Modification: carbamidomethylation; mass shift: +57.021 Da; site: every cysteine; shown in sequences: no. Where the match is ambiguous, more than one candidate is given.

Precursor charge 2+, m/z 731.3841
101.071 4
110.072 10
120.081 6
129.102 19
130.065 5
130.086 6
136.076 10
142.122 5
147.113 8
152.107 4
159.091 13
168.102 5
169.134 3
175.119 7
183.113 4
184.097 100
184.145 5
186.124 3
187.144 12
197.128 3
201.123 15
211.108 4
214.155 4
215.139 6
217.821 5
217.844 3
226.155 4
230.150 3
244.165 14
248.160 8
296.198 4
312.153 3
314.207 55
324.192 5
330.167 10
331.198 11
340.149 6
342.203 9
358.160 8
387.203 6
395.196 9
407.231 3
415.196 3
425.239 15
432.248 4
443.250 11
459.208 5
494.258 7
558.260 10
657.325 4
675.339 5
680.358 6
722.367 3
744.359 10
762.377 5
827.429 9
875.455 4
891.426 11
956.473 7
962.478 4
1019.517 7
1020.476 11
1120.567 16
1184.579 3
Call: K[+100.0160]LTGSLSGWTSPK (90%)
Theoretical neutral mass: 1460.7511 Da; From protein: Aconitate hydratase, mitochondrial (Aco2, Q99KI0); Protein positions: 233-245; Species: Mus musculus; Order not shown by the fragments: K1-L2, G8-W9
Ions assigned:
m/z 129.10: y(1)-H2O+
m/z 130.09: y(1)-NH3+
m/z 147.11: y(1)+
m/z 159.09: imm. W
m/z 201.12: a(1)+
m/z 226.16: y(2)-H2O+
m/z 244.17: y(2)+
m/z 314.21: a(2)+
m/z 324.19: b(2)-H2O+
m/z 331.20: y(3)+
m/z 342.20: b(2)+
m/z 425.24: b(3)-H2O+
m/z 432.25: y(4)+
m/z 443.25: b(3)+
m/z 657.33: y(6)-H2O+
m/z 675.34: y(6)+
m/z 722.37: precursor-H2O++
m/z 744.36: y(7)-H2O+
m/z 762.38: y(7)+
m/z 875.46: y(8)+
m/z 962.48: y(9)+
m/z 1019.52: y(10)+
m/z 1120.57: y(11)+

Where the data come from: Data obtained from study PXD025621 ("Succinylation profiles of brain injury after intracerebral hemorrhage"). In terms of species, the sample is from Mus musculus. Sample conditions: strain: C57BL/6; material: brain tissue; treatment: sham (saline injection); time: 3 days after surgery; extract: succinyllysine-enriched peptides. Cleavage enzyme: trypsin. Fragmentation by HCD; spectra measured on Q Exactive HF.